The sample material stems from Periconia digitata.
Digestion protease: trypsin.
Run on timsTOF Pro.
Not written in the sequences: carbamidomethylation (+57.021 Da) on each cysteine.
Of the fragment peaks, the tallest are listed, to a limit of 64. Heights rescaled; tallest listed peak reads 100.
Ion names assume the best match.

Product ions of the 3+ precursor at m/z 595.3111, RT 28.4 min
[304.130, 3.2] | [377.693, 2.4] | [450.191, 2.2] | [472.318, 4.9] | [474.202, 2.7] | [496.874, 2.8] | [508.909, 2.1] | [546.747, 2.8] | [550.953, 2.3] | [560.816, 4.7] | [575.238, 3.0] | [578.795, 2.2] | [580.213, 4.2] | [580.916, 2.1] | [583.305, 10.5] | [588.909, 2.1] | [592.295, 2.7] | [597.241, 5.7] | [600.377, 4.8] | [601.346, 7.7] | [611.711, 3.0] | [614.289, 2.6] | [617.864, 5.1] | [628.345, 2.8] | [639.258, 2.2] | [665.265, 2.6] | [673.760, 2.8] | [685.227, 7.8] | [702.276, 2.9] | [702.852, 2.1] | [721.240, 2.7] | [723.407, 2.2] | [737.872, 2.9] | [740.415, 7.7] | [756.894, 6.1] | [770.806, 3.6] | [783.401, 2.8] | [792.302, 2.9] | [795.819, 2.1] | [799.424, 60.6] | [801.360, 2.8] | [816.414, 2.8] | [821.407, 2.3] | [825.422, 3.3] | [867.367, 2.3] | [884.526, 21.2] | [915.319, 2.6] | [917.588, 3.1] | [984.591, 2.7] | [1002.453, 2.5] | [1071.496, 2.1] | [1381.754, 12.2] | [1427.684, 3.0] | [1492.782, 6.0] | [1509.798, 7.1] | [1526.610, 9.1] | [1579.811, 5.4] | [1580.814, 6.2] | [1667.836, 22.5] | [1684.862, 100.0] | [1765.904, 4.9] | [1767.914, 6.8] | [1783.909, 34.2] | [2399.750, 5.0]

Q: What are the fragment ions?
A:
472.318: y4
600.377: y5
884.526: y8
617.864: y11++
1381.754: y12
799.424: y14++
1684.862: y15
801.360: b7
1071.496: b10
1492.782: y13-H2O
1579.811: y14-H2O
1580.814: y14-NH3
1667.836: y15-NH3

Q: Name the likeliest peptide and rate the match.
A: VSSEFNHVNGLQLIAR (0.99)

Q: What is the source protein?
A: Serine/threonine-protein phosphatase (PDIGIT_LOCUS753, A0A9W4XPE8), residues 330 to 345.

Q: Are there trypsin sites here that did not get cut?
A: None.

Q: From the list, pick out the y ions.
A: y4, y5, y8, y11, y12, y14 and y15.

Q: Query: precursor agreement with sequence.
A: Computed m/z 595.3198, giving -14.7 ppm error.